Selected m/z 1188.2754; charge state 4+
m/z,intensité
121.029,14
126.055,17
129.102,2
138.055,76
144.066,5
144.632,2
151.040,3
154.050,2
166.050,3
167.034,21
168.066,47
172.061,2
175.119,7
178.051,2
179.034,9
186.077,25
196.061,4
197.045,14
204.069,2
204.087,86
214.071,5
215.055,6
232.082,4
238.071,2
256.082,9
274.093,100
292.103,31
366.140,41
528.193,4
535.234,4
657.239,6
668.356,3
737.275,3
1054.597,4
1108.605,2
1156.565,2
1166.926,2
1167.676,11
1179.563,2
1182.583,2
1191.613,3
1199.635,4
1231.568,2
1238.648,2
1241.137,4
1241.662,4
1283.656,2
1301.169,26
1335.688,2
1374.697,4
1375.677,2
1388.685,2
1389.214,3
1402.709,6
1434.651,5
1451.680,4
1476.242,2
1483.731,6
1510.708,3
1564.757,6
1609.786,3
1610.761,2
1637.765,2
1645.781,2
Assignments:
175.12  y1 +R
535.23  y4 +NMD
737.28  y6 +SD
1231.57  y11
1054.60  b9
1167.68  b10 +L
668.36  b6-NH3
138.06  ox HexNAc fragment
144.07  ox HexNAc fragment
168.07  ox HexNAc-2H2O
186.08  ox HexNAc-H2O
204.09  ox HexNAc
274.09  ox NeuAc-H2O
292.10  ox NeuAc
366.14  ox HexHexNAc
528.19  ox Hex2HexNAc
657.24  ox HexHexNAcNeuAc
1199.64  Y0++
1301.17  Y1++
1402.71  Y2++
1483.73  Y3++
1564.76  Y4++
1645.78  Y5++
Putative IDs:
1) KIESINQQLLPLGN[Glycan:HexNAc4Hex5Fuc1NeuAc2]ISDNMDR as its M+1 isotope (0.90)
Chemical formula: C191H318N36O100S
Calculated monoisotopic mass: 4748.0626 Da
Matched intensity: 73%
Source protein: Laminin subunit alpha-3 (LAMA3, Q16787)
Position in protein: 2352-2372
Taxon: Homo sapiens
Precursor neutral mass: 4749.072 Da (M+1 peak)
Order not fixed by the main ion series: K1-L9, P11-I15, S16-D17, N18-D20

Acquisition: The sample was taken from Homo sapiens. The sample: material: integrin adhesion complexes from keratinocytes; time: 72 h culture; extract: DTBP-crosslinked integrin adhesion complex isolation, in-gel trypsin digestion. Digestion enzyme: trypsin. Instrument for these spectra: Q Exactive HF.